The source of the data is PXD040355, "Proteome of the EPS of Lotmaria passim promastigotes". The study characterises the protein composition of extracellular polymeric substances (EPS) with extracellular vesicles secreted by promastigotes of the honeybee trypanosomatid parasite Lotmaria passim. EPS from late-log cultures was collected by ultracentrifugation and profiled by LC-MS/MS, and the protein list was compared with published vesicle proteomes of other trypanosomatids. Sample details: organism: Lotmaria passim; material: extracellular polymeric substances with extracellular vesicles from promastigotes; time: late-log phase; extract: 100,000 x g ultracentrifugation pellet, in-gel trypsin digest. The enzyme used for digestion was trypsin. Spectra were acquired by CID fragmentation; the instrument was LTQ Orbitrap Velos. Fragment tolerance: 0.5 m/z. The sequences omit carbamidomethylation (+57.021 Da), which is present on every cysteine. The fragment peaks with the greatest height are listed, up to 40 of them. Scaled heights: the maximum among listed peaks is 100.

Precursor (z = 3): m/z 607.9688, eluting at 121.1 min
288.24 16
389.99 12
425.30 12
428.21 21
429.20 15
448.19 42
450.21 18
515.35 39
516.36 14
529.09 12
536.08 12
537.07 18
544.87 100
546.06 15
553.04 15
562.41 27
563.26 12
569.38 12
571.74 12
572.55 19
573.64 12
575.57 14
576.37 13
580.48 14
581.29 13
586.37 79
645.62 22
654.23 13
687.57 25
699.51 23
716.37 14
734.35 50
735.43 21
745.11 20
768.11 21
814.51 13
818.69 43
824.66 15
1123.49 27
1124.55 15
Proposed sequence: DAFDTAICNDLANILR
Confidence: 99%
PTMs: only the fixed ones | Chemical formula: C77H124N22O27S | Monoisotopic mass: 1820.8727 Da | Error: +6.5 ppm | Matched intensity: 64% | Bond coverage: 10 of 15 | Precursor neutral mass: 1820.885 Da | Residues the ladder does not order: D1-A2, T5-I7, C8-N9, N13-I14
What each peak is:
- 288.24: y2
- 515.35: y4
- 516.36: y4 M+1
- 544.87: y9(2+)
- 562.41: b10(2+)
- 569.38: y5-NH3
- 586.37: y5
- 654.23: b12(2+)
- 687.57: y12(2+)
- 699.51: y6
- 716.37: b7-H2O
- 734.35: b7
- 735.43: b7 M+1
- 745.11: y13(2+)
- 768.11: b14(2+)
- 814.51: y7
- 818.69: y14(2+)
- 824.66: b15(2+)
- 1123.49: b10
- 1124.55: b10 M+1